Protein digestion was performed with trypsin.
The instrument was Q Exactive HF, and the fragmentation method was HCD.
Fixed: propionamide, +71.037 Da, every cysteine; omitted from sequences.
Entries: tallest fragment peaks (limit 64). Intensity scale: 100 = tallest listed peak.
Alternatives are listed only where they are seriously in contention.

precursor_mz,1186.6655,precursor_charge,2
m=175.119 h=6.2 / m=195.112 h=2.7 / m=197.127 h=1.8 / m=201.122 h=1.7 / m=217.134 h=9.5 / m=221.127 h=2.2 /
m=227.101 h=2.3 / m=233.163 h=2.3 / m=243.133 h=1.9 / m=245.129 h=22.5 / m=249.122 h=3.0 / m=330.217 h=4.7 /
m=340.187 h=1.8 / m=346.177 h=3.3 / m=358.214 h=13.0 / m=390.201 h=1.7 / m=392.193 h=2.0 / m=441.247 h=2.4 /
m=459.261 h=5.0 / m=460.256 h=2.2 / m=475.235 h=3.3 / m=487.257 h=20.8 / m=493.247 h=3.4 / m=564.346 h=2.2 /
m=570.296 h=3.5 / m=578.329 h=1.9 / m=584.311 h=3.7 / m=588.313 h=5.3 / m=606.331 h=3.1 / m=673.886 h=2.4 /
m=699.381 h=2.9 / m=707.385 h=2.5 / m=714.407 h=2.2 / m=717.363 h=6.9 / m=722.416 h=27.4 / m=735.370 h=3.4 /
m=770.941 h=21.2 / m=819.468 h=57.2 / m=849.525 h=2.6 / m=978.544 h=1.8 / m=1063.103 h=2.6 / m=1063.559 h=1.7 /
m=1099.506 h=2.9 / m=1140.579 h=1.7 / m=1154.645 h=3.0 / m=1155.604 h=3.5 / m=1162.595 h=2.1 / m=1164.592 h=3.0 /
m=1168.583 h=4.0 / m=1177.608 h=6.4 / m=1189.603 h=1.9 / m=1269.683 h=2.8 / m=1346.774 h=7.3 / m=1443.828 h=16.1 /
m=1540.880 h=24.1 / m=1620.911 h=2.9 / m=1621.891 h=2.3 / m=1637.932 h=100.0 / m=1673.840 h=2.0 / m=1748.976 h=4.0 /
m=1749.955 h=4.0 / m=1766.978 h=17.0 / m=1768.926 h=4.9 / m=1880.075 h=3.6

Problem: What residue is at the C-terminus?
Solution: Arginine (R).

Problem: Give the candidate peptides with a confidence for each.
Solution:
1) TFPFIEPPPPASLETAILYLR 0.90

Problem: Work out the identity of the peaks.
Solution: y1 at 175.119, int(PP) at 195.112, int(SL) at 201.122, int(FP-CO) at 217.134, a2 at 221.127, int(EP) at 227.101, int(IE) at 243.133, int(FP) at 245.129, b2 at 249.122, int(IEP) at 340.187, b3 at 346.177, int(PFI) at 358.214, int(FIE) at 390.201, int(PPPPA) at 460.256, b4-H2O at 475.235, int(PFIE) at 487.257, b4 at 493.247, y4 at 564.346, int(PFIEP) at 584.311, b5-H2O at 588.313, b5 at 606.331, y12++ at 673.886, b6-H2O at 717.363, y13++ at 722.416, b6 at 735.370, y14++ at 770.941, y15++ at 819.468, y7 at 849.525, y12 at 1346.774, y13 at 1443.828, y14 at 1540.880, y15-NH3 at 1620.911, y15 at 1637.932, y16-H2O at 1748.976, y16-NH3 at 1749.955, y16 at 1766.978, y17 at 1880.075

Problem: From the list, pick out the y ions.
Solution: y1, y4, y7, y12, y13, y14, y15, y16 and y17.

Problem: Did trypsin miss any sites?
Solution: The peptide contains none.

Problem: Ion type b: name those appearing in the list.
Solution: b2, b3, b4, b5 and b6.